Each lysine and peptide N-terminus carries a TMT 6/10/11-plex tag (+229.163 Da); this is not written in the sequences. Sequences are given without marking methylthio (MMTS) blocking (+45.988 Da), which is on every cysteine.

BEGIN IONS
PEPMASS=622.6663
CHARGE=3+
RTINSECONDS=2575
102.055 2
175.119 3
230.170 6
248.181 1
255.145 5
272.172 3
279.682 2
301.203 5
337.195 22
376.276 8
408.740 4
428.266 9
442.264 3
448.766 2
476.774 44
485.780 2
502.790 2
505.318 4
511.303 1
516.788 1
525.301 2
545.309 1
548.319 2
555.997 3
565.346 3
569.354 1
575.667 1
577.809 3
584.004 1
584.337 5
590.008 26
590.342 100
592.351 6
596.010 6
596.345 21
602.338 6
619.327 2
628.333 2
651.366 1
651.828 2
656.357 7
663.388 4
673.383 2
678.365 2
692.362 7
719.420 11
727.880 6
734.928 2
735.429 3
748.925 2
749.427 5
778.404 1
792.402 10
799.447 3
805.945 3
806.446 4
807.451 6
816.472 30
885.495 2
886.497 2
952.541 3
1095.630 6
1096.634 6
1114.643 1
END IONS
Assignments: 175.12 [y1 +R]; 272.17 [y2 +P]; 565.35 [y5 +PPV]; 719.42 [y7 +PG]; 816.47 [y8 +P]; 408.74 [y8++]; 279.68 [b3++ +TAR]; 673.38 [b4 +D]; 337.20 [b4++]; 442.26 [b6++ +PI]; 255.15 [y2-NH3]; 548.32 [y5-NH3]; 799.45 [y8-NH3]; 885.50 [y9-H3PO4]; 1095.63 [y11-H3PO4]; 656.36 [b4-NH3]; 952.54 [b7-H3PO4]; 476.77 [b7-H3PO4++]; 525.30 [b8-H3PO4++]; 602.34 [b10-H3PO4++]; 748.93 [b13-H3PO4++]; 590.01 [p-H3PO4+++]; 545.31 [int(PPGPPV)]; 230.17 [cleaved tag]; 886.50 [y9-H3PO4 isotope]; 1096.63 [y11-H3PO4 isotope]
Leading candidate: TARDPIS[Phospho]PPGPPVPR - 0.99
PTMs: phosphorylation on S7 | Theoretical neutral mass: 1864.9763 Da | Precursor error: +0.4 ppm | Bond coverage: 8 of 14 | From protein: Titin (Ttn, A2ASS6) | Protein positions: 16784-16798 | Protein's organism: Mus musculus | Order not fixed by the main ion series: T1-R3, P5-I6, P9-G10, P11-V13

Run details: Organism: Mus musculus. Experimental condition: strain: C57BL/6J; material: quadriceps muscle; extract: TiO2 phosphopeptide enrichment (acetyl-lysine flow-through); sex: male; mixed groups: young, aged, aged + Corylin, pooled reference. The enzyme used for digestion was trypsin. Instrument | Orbitrap Fusion Lumos.